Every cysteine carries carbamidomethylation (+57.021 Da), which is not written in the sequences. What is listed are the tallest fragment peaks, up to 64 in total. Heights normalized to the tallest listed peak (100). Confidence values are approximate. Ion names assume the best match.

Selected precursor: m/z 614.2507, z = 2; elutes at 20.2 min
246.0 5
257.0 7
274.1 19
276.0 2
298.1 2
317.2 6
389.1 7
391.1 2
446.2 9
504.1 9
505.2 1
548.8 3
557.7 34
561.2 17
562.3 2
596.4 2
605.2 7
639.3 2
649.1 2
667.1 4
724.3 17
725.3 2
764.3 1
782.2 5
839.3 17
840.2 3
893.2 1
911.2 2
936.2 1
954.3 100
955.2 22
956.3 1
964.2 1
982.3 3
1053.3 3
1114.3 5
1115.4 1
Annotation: 317.2 = y3+, 446.2 = y4+, 561.2 = y5+, 724.3 = y6+, 839.3 = y7+, 954.3 = y8+, 1114.3 = y9+, 557.7 = y9++, 274.1 = b2+, 389.1 = b3+, 504.1 = b4+, 667.1 = b5+, 782.2 = b6+, 911.2 = b7+, 982.3 = b8+, 1053.3 = b9+, 548.8 = y9-H2O++, 257.0 = b2-NH3+, 893.2 = b7-H2O+, 605.2 = prec-H2O++, 505.2 = b4+ M+1, 562.3 = y5+ M+1, 725.3 = y6+ M+1, 840.2 = y7+ M+1, 955.2 = y8+ M+1, 1115.4 = y9+ M+1
Peptide call: LCDDYDEAAR
Confidence in the match: 99%
Mods: only the fixed ones
Monoisotopic mass: 1226.4874 Da
Mass error: -0.4 ppm
Precursor neutral mass: 1226.487 Da

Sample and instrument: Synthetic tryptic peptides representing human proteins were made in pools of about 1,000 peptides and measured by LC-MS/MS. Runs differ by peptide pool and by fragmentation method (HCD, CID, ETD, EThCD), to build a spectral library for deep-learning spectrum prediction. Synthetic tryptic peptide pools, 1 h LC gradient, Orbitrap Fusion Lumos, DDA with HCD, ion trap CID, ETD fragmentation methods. The sample: run type: standard; material: synthetic tryptic peptide pool. Fragmentation method: CID. Fragment tolerance: 0.5 m/z. These are synthetic peptides, not a digest.